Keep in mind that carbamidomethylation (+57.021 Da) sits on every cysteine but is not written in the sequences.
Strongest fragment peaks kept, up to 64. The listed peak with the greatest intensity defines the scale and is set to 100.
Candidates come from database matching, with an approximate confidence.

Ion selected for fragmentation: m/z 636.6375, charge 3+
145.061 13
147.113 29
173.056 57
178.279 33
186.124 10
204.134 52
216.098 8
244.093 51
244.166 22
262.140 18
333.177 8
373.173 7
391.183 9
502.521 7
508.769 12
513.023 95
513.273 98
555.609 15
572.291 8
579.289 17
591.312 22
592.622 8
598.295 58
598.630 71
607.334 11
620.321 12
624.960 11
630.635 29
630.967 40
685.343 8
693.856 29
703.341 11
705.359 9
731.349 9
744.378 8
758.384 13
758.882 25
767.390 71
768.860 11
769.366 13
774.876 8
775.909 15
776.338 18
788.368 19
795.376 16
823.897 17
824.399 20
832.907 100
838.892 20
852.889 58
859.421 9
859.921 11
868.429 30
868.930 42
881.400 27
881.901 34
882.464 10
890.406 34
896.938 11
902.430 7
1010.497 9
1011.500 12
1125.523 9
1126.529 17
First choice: DGAMFFHWRRAAEEGK (near certain)
Modified residues: none | Calculated mass: 1906.8897 Da | Precursor error: +0.5 ppm | Explained intensity: 63% | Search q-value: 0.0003 | Precursor neutral mass: 1906.891 Da | Stretches of unproven order: H7-E13
Peaks accounted for: y1 = 147.113, y2 = 204.134, y3 = 333.177, y10^2 = 620.321, y11^2 = 693.856, y12^2 = 767.390, y13^2 = 832.907, y13^3 = 555.609, y14^2 = 868.429, y14^3 = 579.289, y15^2 = 896.938, y15^3 = 598.295, b2 = 173.056, b3 = 244.093, b13^2 = 788.368, b14^2 = 852.889, b15^2 = 881.400, y2-H2O = 186.124, y11-NH3^2 = 685.343, y12-H2O^2 = 758.384, y12-NH3^2 = 758.882, y13-H2O^2 = 823.897, y13-NH3^2 = 824.399, y14-H2O^2 = 859.421, y14-NH3^2 = 859.921, a2 = 145.061, a3 = 216.098, p-H2O^3 = 630.635, p-NH3^3 = 630.967, y15^3 isotope = 598.630, y14^2 isotope = 868.930, b15^2 isotope = 881.901

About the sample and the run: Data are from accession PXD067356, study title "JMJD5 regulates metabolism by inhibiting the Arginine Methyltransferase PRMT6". The study's record names Homo sapiens and Mus musculus. The sample: genotype: JMJD5 wild type. Digestion enzyme: trypsin. Measured on Orbitrap Fusion Lumos (HCD).